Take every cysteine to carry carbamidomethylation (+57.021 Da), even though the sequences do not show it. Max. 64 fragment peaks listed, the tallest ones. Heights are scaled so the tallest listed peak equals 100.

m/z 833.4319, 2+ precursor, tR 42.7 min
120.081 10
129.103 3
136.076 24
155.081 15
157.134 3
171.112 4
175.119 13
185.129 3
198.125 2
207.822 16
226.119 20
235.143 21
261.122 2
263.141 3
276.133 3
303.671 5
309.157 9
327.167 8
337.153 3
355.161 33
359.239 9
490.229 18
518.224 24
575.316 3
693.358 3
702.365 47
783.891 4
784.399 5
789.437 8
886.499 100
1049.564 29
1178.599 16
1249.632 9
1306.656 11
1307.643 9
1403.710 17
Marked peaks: 175.12: y1 +R, 359.24: y3 +AI, 575.32: y5 +TD, 789.44: y7 +TL, 886.50: y8 +P, 1049.56: y9 +Y, 1178.60: y10 +E, 1249.63: y11 +A, 1306.66: y12 +G, 1403.71: y13 +P, 702.37: y13²⁺, 783.89: y14²⁺ +Y, 263.14: b2 +VY, 693.36: y13-H2O²⁺, 235.14: a2, 155.08: internal PG, 157.13: internal AI-CO, 185.13: internal AI, 226.12: internal PGA, 261.12: internal YP, 355.16: internal PGAE, 518.22: internal PGAEY, 136.08: Imm-Y, 784.40: y14²⁺ isotope
What it could be:
- VYPGAEYPTLTDAIR	99%
Formula: C76H116N18O24; Calculated mass: 1664.8410 Da; Mass error: +5.0 ppm; Share of listed intensity explained: 82%; Precursor neutral mass: 1664.849 Da; Order not fixed by the main ion series: T9-L10, T11-D12, A13-I14

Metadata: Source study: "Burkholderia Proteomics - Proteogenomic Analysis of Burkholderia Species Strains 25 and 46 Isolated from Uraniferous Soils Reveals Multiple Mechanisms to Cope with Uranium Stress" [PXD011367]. Source species: Burkholderia sp. H5.7(2011). Digestion was done with trypsin. Instrument: Q Exactive.